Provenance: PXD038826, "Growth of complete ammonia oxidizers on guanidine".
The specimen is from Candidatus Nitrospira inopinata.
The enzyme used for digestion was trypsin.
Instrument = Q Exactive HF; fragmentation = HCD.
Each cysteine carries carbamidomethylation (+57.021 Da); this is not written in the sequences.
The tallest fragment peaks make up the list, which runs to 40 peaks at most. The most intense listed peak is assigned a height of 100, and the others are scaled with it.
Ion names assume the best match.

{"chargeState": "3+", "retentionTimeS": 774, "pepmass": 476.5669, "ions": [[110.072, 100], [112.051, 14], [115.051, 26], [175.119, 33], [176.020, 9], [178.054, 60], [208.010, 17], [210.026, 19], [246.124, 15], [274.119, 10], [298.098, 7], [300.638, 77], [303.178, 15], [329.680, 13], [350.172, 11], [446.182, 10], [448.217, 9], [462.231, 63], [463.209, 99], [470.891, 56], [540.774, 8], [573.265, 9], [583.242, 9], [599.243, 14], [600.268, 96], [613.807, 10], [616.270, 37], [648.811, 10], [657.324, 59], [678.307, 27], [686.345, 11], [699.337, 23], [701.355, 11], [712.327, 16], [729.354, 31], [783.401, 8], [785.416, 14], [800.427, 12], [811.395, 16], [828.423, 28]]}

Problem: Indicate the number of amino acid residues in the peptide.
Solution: Residues: 11.

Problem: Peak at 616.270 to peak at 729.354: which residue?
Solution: The match is leucine or isoleucine (L/I): gap 113.084, residue mass 113.084.

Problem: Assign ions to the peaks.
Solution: y1+ = 175.119 | y2+ = 303.178 | y3+ = 463.209 | y4+ = 600.268 | y4++ = 300.638 | y5+ = 699.337 | y5++ = 350.172 | y9++ = 613.807 | y10++ = 657.324 | b1+ = 115.051 | b5+ = 616.270 | b6+ = 729.354 | b7+ = 828.423 | y3-NH3+ = 446.182 | y4-NH3+ = 583.242 | y7-H2O++ = 462.231 | y8-NH3++ = 540.774 | y10-NH3++ = 648.811 | b5-NH3+ = 599.243 | b6-NH3+ = 712.327 | b7-NH3+ = 811.395 | a6+ = 701.355 | a7+ = 800.427 | precursor-NH3+++ = 470.891 | int(HC) = 298.098 | immonium H = 110.072

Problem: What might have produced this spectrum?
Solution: [Carbamyl]-ASEREIVHCQR - 85%